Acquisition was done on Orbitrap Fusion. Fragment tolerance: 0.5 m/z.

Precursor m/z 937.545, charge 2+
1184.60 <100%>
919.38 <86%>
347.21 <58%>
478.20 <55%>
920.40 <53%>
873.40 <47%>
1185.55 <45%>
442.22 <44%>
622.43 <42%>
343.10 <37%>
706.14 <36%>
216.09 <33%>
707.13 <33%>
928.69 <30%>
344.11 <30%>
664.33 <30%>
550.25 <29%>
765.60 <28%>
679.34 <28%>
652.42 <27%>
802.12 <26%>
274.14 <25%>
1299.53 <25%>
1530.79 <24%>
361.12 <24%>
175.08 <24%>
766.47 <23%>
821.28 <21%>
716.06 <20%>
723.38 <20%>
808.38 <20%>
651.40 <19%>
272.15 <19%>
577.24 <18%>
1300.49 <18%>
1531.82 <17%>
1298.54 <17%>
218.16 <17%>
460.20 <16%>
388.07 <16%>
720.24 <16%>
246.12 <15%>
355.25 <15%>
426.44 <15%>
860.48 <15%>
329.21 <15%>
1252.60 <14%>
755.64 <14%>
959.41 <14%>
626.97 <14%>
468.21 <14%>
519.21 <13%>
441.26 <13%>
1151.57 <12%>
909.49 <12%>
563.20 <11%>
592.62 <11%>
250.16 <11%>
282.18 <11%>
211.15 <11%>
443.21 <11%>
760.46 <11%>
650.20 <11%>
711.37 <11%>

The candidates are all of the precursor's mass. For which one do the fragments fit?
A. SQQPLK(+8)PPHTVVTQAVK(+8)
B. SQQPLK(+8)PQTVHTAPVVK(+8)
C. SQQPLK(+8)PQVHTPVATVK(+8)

(C)

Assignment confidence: near certain
Interpreted peaks: 1184.60 y11; 1185.55 y11+i; 622.43 y6; 216.09 b2; 928.69 p-H2O²⁺; 344.11 b3; 1530.79 y14; 723.38 y7; 1531.82 y14+i; 355.25 y3; 860.48 y8; 1252.60 b11; 959.41 y9; 626.97 b11²⁺; 441.26 b4; 1151.57 b10; 760.46 b14²⁺